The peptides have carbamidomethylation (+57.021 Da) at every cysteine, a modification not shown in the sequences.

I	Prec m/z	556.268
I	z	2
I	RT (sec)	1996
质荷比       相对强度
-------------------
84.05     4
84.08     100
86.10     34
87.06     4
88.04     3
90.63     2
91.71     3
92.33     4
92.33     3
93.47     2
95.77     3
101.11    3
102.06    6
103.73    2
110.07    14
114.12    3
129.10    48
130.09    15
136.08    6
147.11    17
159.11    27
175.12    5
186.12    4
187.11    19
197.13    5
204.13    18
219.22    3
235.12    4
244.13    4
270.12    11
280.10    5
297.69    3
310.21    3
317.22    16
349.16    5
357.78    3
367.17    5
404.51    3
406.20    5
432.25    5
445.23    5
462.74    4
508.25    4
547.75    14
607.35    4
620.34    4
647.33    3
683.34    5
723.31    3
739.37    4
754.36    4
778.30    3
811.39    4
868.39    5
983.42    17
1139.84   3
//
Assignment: KDEGSYDLGK [0.99]
Mods: none | Formula: C47H74N12O19 | Monoisotopic mass: 1110.5193 Da | Cleavages seen: 7 of 9 | Protein match: Syndecan-4 (Sdc4, O35988) | Residues: 175-184
Fragment assignments:
* 84.05 = immonium E-18
* 84.08 = immonium K-17
* 86.10 = immonium L/I
* 88.04 = immonium D
* 101.11 = a1
* 102.06 = immonium E
* 129.10 = y1-18
* 130.09 = y1-17
* 136.08 = immonium Y
* 147.11 = y1
* 186.12 = y2-18
* 187.11 = y2-17
* 204.13 = y2
* 244.13 = b2
* 317.22 = y3
* 432.25 = y4
* 547.75 = prec-17^2+
* 739.37 = y7
* 778.30 = b7-17
* 868.39 = y8
* 983.42 = y9

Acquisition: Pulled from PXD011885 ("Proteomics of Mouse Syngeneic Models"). This one is from Mus musculus. Sample conditions: strain: LLCsr; tumor type: lung cancer; extract: membrane-enriched fraction. Digestion: trypsin. Data were collected with HCD fragmentation on Q Exactive.